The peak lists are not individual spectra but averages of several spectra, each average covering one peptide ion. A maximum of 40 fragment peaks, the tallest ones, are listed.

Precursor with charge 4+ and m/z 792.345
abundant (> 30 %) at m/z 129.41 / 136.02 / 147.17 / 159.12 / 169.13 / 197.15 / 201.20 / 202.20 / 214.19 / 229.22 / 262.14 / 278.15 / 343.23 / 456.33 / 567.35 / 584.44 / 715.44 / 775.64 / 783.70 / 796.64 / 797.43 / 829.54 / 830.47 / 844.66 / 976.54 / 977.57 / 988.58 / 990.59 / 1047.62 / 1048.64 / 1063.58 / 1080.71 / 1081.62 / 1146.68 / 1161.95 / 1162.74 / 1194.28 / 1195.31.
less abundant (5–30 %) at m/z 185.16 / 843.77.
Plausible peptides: {"VNSSNYDPMNAWTHGAQM[+15.9949]VAFNMQGHDK": "probable"}
Modifications: oxidation on M18; Monoisotopic mass: 3165.3491 Da
Peak assignments:
y1	147.17
imm W	159.12
b2	214.19
y2	262.14
y4	456.33
y5	584.44
y6	715.44
y14(2+)	775.64
y21(3+)	796.64
y7	829.54
y15(2+)	843.77
y8	976.54
y8+i	977.57
y9	1047.62
y9+i	1048.64
y10	1146.68
y21(2+)	1194.28

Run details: Sampled organism(s): Zea mays. Fragmentation was carried out by HCD. Low-resolution MS/MS; allow 0.5 m/z on fragment masses.